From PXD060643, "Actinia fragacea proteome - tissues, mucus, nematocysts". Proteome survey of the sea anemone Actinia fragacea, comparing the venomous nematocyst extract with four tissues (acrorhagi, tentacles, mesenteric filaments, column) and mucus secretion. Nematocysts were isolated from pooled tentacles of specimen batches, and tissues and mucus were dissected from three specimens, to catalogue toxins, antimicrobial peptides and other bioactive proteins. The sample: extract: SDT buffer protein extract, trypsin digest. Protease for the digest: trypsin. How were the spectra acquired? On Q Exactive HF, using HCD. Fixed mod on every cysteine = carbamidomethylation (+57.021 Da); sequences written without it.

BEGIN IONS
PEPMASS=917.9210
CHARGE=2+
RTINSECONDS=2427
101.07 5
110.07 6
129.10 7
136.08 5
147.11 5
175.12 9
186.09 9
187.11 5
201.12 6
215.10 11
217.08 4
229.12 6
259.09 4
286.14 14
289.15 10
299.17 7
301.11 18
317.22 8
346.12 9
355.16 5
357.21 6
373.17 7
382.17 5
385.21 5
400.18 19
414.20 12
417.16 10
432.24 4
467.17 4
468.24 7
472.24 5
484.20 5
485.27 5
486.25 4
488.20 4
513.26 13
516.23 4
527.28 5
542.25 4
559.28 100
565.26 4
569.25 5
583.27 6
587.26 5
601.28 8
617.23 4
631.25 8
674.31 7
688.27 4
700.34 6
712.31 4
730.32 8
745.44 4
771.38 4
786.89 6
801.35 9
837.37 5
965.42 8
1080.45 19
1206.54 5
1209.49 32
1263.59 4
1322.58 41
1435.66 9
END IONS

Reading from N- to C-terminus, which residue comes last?
It is arginine (R).

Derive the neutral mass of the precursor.
The calculation (m/z − 1.00728) × 2 returns 1833.827 Da.

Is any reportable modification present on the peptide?
No.

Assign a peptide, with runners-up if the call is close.
VDGQIIEDQYDPGTER - 0.99

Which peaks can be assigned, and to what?
175.12 y1
559.28 y5
674.31 y6
837.37 y7
965.42 y8
1080.45 y9
1209.49 y10
1322.58 y11
1435.66 y12
215.10 b2
400.18 b4
513.26 b5
542.25 y5-NH3
382.17 b4-H2O
187.11 a2
485.27 a5
186.09 internal GQ
299.17 internal GQI
301.11 internal DGQ
414.20 internal DGQI
101.07 immonium Q
136.08 immonium Y